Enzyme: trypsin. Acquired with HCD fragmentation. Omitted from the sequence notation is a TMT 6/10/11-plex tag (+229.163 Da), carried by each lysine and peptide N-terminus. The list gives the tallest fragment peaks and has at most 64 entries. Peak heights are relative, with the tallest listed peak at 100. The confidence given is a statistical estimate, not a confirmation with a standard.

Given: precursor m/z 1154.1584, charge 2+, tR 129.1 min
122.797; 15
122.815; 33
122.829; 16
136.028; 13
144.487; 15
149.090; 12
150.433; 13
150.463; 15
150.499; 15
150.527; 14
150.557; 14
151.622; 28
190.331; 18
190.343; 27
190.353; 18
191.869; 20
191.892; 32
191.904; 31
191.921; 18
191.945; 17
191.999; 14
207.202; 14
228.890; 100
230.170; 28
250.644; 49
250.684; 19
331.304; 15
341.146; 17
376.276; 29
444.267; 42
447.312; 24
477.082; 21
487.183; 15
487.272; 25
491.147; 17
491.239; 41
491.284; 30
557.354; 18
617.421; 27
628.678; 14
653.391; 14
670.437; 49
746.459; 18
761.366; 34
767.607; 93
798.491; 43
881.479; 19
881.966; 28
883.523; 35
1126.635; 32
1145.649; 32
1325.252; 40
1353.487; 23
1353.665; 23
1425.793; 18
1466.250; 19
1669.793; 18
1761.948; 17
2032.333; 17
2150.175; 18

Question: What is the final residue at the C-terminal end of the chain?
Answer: It is lysine (K).

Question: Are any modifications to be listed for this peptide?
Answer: Modifications to report: none.

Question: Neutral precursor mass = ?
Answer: It is 2306.302 Da, since (m/z − 1.00728) × 2 gives that value.

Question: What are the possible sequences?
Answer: VDLIQAEQQAVHEAVAK
Estimated confidence: 99%

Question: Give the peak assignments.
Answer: 376.276 y1, 447.312 y2, 617.421 y4, 746.459 y5, 883.523 y6, 444.267 b2, 557.354 b3, 670.437 b4, 798.491 b5, 1126.635 b8, 1761.948 b14, 881.479 b14(2+), 1145.649 prec-17(2+), 230.170 intact tag